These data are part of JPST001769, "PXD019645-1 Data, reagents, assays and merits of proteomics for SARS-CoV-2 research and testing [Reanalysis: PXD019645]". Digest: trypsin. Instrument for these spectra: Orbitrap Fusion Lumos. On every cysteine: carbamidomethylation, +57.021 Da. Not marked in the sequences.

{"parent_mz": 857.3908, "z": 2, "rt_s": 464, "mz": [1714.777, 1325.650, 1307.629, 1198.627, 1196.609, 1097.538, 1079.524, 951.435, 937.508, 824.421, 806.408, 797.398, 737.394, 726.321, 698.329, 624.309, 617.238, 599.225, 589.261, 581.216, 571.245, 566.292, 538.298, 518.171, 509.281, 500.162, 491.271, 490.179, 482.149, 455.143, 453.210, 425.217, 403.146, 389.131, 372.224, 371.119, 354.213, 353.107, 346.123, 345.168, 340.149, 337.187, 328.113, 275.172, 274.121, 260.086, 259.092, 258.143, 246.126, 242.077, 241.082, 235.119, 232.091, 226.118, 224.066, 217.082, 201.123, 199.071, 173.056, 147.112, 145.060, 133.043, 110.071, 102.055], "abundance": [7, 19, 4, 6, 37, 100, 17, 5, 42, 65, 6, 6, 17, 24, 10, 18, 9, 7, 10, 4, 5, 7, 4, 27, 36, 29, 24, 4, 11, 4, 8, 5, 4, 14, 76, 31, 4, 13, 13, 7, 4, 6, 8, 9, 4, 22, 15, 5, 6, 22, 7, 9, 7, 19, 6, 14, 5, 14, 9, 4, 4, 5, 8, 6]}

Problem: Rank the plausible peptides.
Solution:
1. DGSEEVCLSIDHPQK, 99%

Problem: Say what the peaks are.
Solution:
- 147.112: y1 +K
- 275.172: y2 +Q
- 372.224: y3 +P
- 509.281: y4 +H
- 624.309: y5 +D
- 737.394: y6 +I
- 824.421: y7 +S
- 937.508: y8 +L
- 1097.538: y9 +C
- 1196.609: y10 +V
- 1325.650: y11 +E
- 173.056: b2 +DG
- 260.086: b3 +S
- 389.131: b4 +E
- 518.171: b5 +E
- 617.238: b6 +V
- 258.143: y2-NH3
- 354.213: y3-H2O
- 491.271: y4-H2O
- 806.408: y7-H2O
- 1079.524: y9-H2O
- 1307.629: y11-H2O
- 242.077: b3-H2O
- 371.119: b4-H2O
- 500.162: b5-H2O
- 599.225: b6-H2O
- 145.060: a2
- 232.091: a3
- 490.179: a5
- 199.071: internal SE-H2O
- 201.123: internal LS
- 217.082: internal SE
- 226.118: internal PQ
- 235.119: internal HP
- 241.082: internal EE-H2O
- 246.126: internal CL-CO
- 259.092: internal EE
- 274.121: internal CL
- 328.113: internal SEE-H2O
- 346.123: internal SEE
- 403.146: internal GSEE
- 453.210: internal SIDH
- 102.055: immonium E
- 110.071: immonium H
- 133.043: immonium C(cam)